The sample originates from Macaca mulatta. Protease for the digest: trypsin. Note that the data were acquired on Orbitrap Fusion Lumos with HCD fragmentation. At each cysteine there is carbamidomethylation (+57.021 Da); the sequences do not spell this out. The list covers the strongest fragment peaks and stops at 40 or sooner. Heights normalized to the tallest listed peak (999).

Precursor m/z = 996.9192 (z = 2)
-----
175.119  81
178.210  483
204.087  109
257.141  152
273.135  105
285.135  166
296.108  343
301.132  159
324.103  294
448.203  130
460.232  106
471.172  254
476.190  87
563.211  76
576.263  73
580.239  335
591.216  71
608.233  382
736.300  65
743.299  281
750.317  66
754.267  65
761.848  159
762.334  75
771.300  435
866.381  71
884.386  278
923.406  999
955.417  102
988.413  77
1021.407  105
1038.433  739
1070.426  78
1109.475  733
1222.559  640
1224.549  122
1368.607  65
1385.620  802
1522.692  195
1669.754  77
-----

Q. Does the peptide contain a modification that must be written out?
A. Yes, it has deamidation on N8.

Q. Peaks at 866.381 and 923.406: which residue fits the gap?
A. It works out to 57.025, which fits glycine (G) (residue mass 57.021).

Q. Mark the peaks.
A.
- y1 +R, 175.12
- y4 +NNG, 460.23
- y7 +YNE, 866.38
- y8 +G, 923.41
- y9 +N[+0.9840], 1038.43
- y10 +A, 1109.48
- y11 +L, 1222.56
- y12 +Y, 1385.62
- y13 +H, 1522.69
- y13²⁺, 761.85
- y14 +F, 1669.75
- b2 +CY, 324.10
- b3 +F, 471.17
- b4 +H, 608.23
- b5 +Y, 771.30
- b6 +L, 884.39
- b7 +A, 955.42
- y9-NH3, 1021.41
- y12-NH3, 1368.61
- a2, 296.11
- a4, 580.24
- a5, 743.30
- p-NH3²⁺, 988.41
- internal FH-CO, 257.14
- internal HY-CO, 273.14
- internal FH, 285.14
- internal HY, 301.13
- internal YFH, 448.20

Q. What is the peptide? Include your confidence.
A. CYFHYLAN[+0.9840]GYNENNGR
Probability correct: 99%

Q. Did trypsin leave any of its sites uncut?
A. No.

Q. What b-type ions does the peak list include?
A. b2, b3, b4, b5, b6 and b7.

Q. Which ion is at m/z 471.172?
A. Identity of m/z 471.172: b3 - the first 3 residues (CYF), charge 1+.

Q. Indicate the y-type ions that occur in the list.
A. y1, y4, y7, y8, y9, y10, y11, y12, y13 and y14.